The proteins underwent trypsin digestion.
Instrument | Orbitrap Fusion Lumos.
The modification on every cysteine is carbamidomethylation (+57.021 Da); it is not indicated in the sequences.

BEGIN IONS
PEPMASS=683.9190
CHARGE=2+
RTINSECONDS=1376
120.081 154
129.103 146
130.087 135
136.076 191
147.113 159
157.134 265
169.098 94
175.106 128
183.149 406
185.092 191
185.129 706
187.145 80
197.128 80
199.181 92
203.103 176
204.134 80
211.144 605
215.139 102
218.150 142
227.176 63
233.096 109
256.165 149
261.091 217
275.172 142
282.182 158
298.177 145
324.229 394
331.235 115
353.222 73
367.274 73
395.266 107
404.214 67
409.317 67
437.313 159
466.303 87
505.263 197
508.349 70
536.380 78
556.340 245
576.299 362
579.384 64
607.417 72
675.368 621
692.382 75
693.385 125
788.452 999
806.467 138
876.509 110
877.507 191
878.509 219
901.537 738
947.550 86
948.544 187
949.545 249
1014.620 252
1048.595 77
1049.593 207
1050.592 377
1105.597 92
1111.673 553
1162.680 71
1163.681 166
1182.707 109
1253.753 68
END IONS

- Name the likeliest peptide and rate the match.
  {"LAAPLIIVATEAGK": "secure"}

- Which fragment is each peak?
  788.452 [y8+], 901.537 [y9+], 185.129 [b2+], 675.368 [y7+], 211.144 [int(PL)], 1111.673 [y11+], 183.149 [int(PL-CO)], 324.229 [int(PLI)], 576.299 [y6+], 157.134 [a2+], 1014.620 [y10+], 556.340 [y11++], 505.263 [y5+], 437.313 [int(PLII)], 147.113 [y1+], 282.182 [int(APL)], 256.165 [b3+], 129.103 [y1-H2O+], 275.172 [y3+], 130.087 [y1-NH3+], 1182.707 [y12+], 395.266 [int(APLI)], 169.098 [int(AP)], 199.181 [int(LI-CO)], 466.303 [b5+], 204.134 [y2+], 536.380 [int(PLIIV)], 353.222 [b4+], 607.417 [int(PLIIVA)], 1253.753 [y13+], 404.214 [y4+], 579.384 [b6+], 227.176 [int(LI)]

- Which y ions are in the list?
  y1, y2, y3, y4, y5, y6, y7, y8, y9, y10, y11, y12 and y13.

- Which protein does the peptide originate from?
  Pyruvate kinase (VC_0485, Q9KUN0), residues 369 to 382.

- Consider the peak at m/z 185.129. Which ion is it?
  Identity of m/z 185.129: b2+ - the first 2 residues (LA), charge 1+.